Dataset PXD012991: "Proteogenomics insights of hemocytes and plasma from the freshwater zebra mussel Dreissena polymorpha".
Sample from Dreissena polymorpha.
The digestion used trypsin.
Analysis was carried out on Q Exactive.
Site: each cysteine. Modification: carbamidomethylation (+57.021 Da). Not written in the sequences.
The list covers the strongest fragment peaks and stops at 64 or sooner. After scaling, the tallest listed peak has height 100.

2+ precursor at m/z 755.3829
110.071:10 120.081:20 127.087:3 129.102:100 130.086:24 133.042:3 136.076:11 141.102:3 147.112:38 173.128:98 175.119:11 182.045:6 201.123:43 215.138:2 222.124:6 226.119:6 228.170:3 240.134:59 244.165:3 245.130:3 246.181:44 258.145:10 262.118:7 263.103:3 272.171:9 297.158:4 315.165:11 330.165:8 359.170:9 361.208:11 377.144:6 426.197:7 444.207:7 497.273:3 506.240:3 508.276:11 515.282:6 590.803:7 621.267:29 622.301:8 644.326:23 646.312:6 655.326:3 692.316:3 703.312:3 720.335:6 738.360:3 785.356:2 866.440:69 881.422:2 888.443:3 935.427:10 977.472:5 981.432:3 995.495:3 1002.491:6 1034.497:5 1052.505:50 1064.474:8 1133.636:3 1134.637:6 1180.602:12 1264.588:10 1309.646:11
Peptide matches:
- SIEKGEPFNFDVK (confidence 99%)
Chemical formula: C69H104N16O22 | Calculated monoisotopic mass: 1508.7511 Da | Error: +0.1 ppm | Matched intensity: 85% | From protein: Arb2 domain-containing protein (DPMN_110019, A0A9D4KBD3) | Protein's organism: Dreissena polymorpha
Identified fragments: 147.11 is y1 | 246.18 is y2 | 361.21 is y3 | 508.28 is y4 | 866.44 is y7 | 995.50 is y8 | 1052.51 is y9 | 1180.60 is y10 | 590.80 is y10²⁺ | 1309.65 is y11 | 655.33 is y11²⁺ | 201.12 is b2 | 330.17 is b3 | 515.28 is b5 | 644.33 is b6 | 888.44 is b8 | 1002.49 is b9 | 1264.59 is b11 | 129.10 is y1-H2O | 130.09 is y1-NH3 | 228.17 is y2-H2O | 977.47 is y8-H2O | 1034.50 is y9-H2O | 646.31 is y11-H2O²⁺ | 497.27 is b5-H2O | 173.13 is a2 | 240.13 is int(EK-H2O) | 245.13 is int(PF) | 258.15 is int(EK) | 262.12 is int(FN) | 263.10 is int(FD) | 315.17 is int(EKG) | 359.17 is int(PFN) | 377.14 is int(NFD) | 444.21 is int(EKGE) | 506.24 is int(PFNF) | 621.27 is int(PFNFD) | 720.34 is int(PFNFDV) | 120.08 is imm F